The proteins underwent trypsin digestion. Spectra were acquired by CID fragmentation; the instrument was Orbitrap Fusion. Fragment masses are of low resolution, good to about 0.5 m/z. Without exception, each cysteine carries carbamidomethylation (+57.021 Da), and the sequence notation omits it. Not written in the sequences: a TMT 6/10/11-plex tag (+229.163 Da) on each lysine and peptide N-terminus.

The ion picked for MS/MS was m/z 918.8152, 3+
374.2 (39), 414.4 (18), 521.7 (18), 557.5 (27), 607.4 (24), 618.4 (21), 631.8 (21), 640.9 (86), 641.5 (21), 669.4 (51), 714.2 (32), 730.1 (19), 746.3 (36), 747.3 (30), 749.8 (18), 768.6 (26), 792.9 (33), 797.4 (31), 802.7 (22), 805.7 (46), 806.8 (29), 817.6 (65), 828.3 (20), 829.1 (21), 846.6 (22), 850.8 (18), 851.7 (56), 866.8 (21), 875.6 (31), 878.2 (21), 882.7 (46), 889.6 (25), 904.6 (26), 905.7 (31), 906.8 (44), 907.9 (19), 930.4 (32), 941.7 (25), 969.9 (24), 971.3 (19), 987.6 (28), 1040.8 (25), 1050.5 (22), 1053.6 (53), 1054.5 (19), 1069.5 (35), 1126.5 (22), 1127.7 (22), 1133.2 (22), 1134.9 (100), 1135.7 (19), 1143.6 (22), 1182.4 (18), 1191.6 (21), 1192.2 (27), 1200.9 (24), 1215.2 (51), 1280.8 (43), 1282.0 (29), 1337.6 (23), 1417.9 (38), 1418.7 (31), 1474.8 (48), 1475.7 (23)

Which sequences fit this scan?
LAPGAEGLDFGCGPGPVLAQMLAQR - 0.99

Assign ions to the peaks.
y3 (374.2), b2 (414.4), y5 (618.4), y12^2+ (640.9), y13^2+ (669.4), y6 (746.3), y14^2+ (749.8), b6 (768.6), y7 (817.6), y16^2+ (851.7), y8 (930.4), b18^2+ (969.9), b9 (1053.6), b9 isotope (1054.5), b20^2+ (1069.5), y10 (1126.5), b21^2+ (1134.9), b22^2+ (1191.6), b10 (1200.9), y12 (1280.8), y12 isotope (1282.0), y13 (1337.6), b12 (1417.9), b13 (1474.8), b13 isotope (1475.7)